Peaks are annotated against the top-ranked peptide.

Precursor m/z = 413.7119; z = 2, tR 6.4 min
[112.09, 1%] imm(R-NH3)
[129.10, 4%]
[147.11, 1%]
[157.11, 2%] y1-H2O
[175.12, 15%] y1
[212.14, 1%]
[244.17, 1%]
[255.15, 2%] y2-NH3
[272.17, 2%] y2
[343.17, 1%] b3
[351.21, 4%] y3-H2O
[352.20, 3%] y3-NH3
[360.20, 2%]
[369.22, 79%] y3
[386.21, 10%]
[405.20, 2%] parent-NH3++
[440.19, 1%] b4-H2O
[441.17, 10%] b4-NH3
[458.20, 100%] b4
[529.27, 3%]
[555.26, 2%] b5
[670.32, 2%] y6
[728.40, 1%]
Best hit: REGDPPR - almost certain
Modified residues: none; Formula: C33H55N13O12; Monoisotopic mass: 825.4093 Da; Precursor mass error: -0.1 ppm; Bonds covered: 5 of 6; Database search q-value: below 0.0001

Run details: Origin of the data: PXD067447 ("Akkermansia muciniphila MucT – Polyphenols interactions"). Species: Akkermansia muciniphila ATCC BAA-835. The sample: strain: MucT (ATCC BAA-835); material: cells; medium: basal medium; treatment: vehicle control; time: 21 h. The proteins had been digested by trypsin. Fragmentation: HCD; instrument: Orbitrap Exploris 480.